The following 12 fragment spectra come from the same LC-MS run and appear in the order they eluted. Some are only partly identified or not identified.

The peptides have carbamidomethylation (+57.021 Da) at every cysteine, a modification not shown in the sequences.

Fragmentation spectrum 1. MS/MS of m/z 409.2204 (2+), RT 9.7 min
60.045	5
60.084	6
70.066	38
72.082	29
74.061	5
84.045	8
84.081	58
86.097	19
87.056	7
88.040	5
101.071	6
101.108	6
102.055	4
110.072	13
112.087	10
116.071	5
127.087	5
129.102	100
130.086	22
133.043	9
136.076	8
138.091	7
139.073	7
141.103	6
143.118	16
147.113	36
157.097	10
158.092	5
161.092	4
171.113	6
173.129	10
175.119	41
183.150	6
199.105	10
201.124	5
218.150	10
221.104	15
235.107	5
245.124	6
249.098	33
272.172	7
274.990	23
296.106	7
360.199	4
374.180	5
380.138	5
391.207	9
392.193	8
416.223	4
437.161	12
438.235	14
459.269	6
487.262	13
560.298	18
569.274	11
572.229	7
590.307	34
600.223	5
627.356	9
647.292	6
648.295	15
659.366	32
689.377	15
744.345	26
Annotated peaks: none made
Match: no confident match

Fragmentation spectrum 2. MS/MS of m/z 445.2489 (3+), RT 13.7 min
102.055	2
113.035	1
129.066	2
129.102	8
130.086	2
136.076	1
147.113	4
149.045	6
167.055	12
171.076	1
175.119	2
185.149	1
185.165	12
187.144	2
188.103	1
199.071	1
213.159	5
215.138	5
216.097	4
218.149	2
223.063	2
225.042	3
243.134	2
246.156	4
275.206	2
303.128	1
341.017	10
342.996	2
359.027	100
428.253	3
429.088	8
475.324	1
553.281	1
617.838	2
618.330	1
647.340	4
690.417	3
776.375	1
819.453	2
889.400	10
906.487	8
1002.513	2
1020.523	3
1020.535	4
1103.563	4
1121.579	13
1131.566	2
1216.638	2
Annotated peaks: {"y1": 147.113, "y2": 275.206, "y4": 475.324, "y6": 690.417, "y7": 819.453, "y8": 906.487, "y9": 1020.535, "y10": 1121.579, "y11++": 617.838, "b2": 213.159, "b4": 428.253, "y1-H2O": 129.102, "y1-NH3": 130.086, "y9-H2O": 1002.513, "y10-H2O": 1103.563, "y11-H2O": 1216.638, "a2": 185.165, "int. TNS": 303.128, "imm E": 102.055}
Match: VLTNSETNSIKK (0.99)
Modified residues: none | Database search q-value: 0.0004

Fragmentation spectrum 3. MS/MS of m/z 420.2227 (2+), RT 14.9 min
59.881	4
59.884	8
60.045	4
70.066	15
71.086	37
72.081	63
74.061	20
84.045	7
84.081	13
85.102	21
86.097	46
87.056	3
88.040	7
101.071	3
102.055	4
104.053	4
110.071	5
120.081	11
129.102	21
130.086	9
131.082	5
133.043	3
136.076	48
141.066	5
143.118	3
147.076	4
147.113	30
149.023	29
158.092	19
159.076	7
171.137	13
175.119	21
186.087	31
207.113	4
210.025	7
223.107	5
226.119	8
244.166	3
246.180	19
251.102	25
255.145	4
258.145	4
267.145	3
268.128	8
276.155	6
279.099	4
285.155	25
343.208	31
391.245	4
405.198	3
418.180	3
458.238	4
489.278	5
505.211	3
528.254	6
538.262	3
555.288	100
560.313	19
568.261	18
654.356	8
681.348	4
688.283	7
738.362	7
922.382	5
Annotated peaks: {"y1": 175.119, "y3": 343.208, "y4": 458.238, "y5": 555.288, "y6": 654.356, "b2": 186.087, "b3": 285.155, "y2-NH3": 255.145, "y5-NH3": 538.262, "b3-H2O": 267.145, "b3-NH3": 268.128, "a1": 87.056, "a2": 158.092, "imm P": 70.066, "imm V": 72.081, "imm D": 88.040}
Match: NAVPDAPR (0.99)
Modified residues: none | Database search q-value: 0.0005

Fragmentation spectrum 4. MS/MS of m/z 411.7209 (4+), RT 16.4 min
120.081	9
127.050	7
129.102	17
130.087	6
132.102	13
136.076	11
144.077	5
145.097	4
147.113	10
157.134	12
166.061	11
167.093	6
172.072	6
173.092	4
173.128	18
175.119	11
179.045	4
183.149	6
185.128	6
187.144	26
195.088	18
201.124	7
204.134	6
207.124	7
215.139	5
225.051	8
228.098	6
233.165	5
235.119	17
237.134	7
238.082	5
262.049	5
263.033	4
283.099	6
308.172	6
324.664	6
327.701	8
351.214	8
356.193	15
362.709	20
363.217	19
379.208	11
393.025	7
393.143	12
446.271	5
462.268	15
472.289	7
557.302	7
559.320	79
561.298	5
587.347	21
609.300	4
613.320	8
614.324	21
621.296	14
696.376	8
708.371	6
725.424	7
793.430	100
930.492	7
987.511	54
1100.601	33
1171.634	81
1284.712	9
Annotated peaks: {"y1": 175.119, "y4": 462.268, "y5": 559.320, "y6": 696.376, "y7": 793.430, "y8": 930.492, "y9": 987.511, "y10": 1100.601, "y11": 1171.634, "y12": 1284.712, "b2": 172.072, "a2": 144.077, "int. IA-CO": 157.134, "int. GH-CO": 167.093, "int. TV-CO": 173.128, "int. IA": 185.128, "int. TI-CO": 187.144, "int. GH": 195.088, "int. TV": 201.124, "int. HP-CO": 207.124, "int. TI": 215.139, "int. HP": 235.119, "int. IGH": 308.172, "int. AIGH": 379.208}
Match: NGSTIAIGHPHPSTVR (0.99)
Modified residues: none | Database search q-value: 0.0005

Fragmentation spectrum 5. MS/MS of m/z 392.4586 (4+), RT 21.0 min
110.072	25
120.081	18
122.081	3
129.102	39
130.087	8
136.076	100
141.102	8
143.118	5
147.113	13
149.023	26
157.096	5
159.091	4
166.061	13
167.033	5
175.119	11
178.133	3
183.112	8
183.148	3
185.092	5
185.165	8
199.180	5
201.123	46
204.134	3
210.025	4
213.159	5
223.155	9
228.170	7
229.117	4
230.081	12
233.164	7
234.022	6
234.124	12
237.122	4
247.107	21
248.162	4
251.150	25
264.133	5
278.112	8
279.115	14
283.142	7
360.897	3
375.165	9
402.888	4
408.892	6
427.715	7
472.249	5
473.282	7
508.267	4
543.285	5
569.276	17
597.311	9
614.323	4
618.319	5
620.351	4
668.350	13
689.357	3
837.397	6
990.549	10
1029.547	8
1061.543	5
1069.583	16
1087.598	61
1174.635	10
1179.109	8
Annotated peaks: {"y1": 175.119, "y4": 569.276, "y5": 668.350, "y6++": 427.715, "b4": 472.249, "b5": 543.285, "b6": 614.323, "y6-NH3": 837.397, "imm H": 110.072, "imm W": 159.091}
Match: SRVEAAVWVHQER (0.90)
Modified residues: none | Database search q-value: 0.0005

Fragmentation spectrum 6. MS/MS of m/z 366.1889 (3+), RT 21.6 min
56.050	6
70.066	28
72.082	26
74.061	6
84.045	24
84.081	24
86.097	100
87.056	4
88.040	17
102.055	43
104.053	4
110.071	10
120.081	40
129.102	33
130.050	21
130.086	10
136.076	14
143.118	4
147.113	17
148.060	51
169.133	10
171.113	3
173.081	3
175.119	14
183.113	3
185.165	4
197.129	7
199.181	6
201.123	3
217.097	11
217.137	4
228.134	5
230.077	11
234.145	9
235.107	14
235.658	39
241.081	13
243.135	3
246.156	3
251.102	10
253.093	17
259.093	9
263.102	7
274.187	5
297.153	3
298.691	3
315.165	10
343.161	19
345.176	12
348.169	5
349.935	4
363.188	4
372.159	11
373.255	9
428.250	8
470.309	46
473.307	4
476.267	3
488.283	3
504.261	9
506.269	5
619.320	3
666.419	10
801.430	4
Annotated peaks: {"y1": 147.113, "y1++": 74.061, "y2": 234.145, "y3": 363.188, "y4": 476.267, "b4": 506.269, "y1-H2O": 129.102, "y1-NH3": 130.086, "y3-H2O": 345.176, "y7-NH3": 801.430, "a1": 88.040, "a2": 251.102, "imm V": 72.082, "imm E-H2O": 84.045, "imm K-NH3": 84.081, "imm L/I": 86.097, "imm E": 102.055, "imm Y": 136.076}
Match: DYKVDLESK (0.99)
Modified residues: none | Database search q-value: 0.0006

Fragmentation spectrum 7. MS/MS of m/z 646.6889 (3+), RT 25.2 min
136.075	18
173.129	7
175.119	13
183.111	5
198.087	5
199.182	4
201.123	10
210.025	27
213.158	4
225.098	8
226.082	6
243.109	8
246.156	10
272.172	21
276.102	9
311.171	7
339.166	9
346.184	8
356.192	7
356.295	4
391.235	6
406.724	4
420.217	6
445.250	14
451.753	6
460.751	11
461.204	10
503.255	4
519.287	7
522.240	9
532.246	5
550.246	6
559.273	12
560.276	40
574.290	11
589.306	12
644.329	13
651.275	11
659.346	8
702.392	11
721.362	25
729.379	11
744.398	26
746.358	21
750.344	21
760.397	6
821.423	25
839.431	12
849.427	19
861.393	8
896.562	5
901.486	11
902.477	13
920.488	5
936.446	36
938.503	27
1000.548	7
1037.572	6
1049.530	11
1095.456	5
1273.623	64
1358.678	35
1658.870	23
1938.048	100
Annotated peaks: {"y1": 175.119, "y3": 346.184, "y4": 461.204, "y5": 589.306, "y6": 702.392, "y8": 901.486, "y9": 1000.548, "b8": 839.431, "b8++": 420.217, "b9": 938.503, "b10": 1037.572, "b10++": 519.287, "y7-H2O++": 406.724, "b8-H2O": 821.423, "b9-H2O": 920.488, "b9-H2O++": 460.751, "prec": 1938.048}
Match: RQPAVAESVVAQIKDGNR (0.90)
Modified residues: none | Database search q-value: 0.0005

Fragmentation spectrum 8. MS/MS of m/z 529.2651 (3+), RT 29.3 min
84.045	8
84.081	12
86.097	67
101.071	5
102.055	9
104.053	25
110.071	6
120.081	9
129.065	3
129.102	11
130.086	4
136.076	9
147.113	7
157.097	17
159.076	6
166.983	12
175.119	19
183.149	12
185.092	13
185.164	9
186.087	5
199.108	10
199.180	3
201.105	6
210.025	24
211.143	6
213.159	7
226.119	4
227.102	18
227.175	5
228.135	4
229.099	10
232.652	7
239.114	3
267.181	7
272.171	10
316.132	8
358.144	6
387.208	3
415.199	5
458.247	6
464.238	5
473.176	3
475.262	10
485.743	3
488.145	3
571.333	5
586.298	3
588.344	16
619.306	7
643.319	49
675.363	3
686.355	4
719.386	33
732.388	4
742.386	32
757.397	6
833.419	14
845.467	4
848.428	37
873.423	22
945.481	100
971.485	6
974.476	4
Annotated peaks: none made
Match: not identified

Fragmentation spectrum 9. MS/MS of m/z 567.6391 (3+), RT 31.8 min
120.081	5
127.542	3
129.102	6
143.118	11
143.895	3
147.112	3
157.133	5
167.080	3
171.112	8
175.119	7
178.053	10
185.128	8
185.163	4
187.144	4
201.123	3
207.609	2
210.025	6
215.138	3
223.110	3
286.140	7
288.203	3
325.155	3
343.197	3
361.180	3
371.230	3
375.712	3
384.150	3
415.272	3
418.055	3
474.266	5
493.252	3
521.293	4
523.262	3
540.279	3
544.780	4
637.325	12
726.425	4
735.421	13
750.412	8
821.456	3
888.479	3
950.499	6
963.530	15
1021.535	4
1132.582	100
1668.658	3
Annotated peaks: none made
Match: no peptide assigned

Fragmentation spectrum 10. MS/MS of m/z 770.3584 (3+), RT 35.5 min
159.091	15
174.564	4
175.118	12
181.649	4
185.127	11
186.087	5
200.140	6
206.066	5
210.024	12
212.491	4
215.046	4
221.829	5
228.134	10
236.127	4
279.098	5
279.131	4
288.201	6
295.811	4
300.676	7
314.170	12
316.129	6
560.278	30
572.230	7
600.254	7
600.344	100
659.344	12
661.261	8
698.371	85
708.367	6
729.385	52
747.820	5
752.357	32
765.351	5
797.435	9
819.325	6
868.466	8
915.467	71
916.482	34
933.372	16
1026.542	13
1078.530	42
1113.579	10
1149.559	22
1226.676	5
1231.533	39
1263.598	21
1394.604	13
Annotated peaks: {"y1": 175.118, "y2": 288.201, "y5": 600.344, "y5++": 300.676, "y6": 729.385, "y7": 915.467, "y8": 1078.530, "y9": 1149.559, "y10": 1263.598, "b5": 661.261, "b7": 819.325, "b8": 933.372, "b11": 1231.533, "b12": 1394.604, "b10-NH3++": 572.230, "int. AN": 186.087, "int. NI-CO": 200.140, "int. NI": 228.134, "int. WE": 316.129, "imm W": 159.091}
Match: DKCEQSANINAYWEPNTLR (0.50); or DKCEQSANLNAYWEPNTLR (0.50)
The I/L forms fit the peaks equally well.

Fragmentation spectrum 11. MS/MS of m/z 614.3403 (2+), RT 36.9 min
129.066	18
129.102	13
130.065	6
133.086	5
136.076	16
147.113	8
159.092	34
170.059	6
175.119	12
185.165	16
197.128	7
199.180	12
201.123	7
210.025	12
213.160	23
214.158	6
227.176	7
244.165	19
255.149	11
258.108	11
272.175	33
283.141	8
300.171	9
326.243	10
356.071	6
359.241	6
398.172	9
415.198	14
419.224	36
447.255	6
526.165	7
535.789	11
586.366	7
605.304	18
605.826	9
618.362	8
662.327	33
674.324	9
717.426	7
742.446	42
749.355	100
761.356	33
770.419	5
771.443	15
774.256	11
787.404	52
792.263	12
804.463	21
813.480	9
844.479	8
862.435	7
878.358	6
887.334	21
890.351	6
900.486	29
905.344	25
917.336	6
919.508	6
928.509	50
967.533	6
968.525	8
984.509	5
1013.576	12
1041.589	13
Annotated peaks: {"y1": 147.113, "y8": 742.446, "y9": 813.480, "y10": 928.509, "y11": 1041.589, "b2": 300.171, "b3": 415.198, "y1-H2O": 129.102, "a2": 272.175, "prec-NH3++": 605.826, "imm W": 159.092}
Match: WLDAPAAAALTK (0.90)
Modified residues: none | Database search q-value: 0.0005
Likely also present: GAEYSVNFLPK (2+), giving b2 129.066, y2 244.165, b3 258.108, y5 618.362, y6 717.426, y7 804.463

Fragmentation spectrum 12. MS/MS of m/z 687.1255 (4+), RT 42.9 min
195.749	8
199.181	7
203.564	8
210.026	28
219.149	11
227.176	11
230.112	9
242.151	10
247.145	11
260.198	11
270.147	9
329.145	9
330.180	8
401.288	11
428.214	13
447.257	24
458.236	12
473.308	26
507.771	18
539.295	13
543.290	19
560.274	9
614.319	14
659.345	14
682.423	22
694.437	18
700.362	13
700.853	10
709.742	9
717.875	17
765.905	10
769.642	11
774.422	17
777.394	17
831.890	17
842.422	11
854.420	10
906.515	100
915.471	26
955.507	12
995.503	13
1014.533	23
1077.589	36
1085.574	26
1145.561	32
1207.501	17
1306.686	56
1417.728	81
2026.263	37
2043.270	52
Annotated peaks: {"y3": 401.288, "y6": 694.437, "y8": 906.515, "y10": 1077.589, "y10++": 539.295, "y12": 1306.686, "y13++": 717.875, "y14++": 774.422, "b2": 247.145, "b6": 659.345, "b9": 915.471, "b10": 1014.533, "b11": 1085.574, "y13-NH3": 1417.728, "y14-NH3++": 765.905, "a2": 219.149, "int. LL-CO": 199.181, "int. LL": 227.176, "int. QT": 230.112, "int. LQ": 242.151}
Match: FVGINQAGQVALLQTQGNPDGHVILR (0.90)
Modified residues: none | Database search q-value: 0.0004

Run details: Affinity-purification mass spectrometry was used to map physical interactions between 26 SARS-CoV-2 proteins, used as baits, and human host proteins in cultured human cells, to find druggable host factors. Digestion enzyme: trypsin. These spectra were measured on Q Exactive Plus.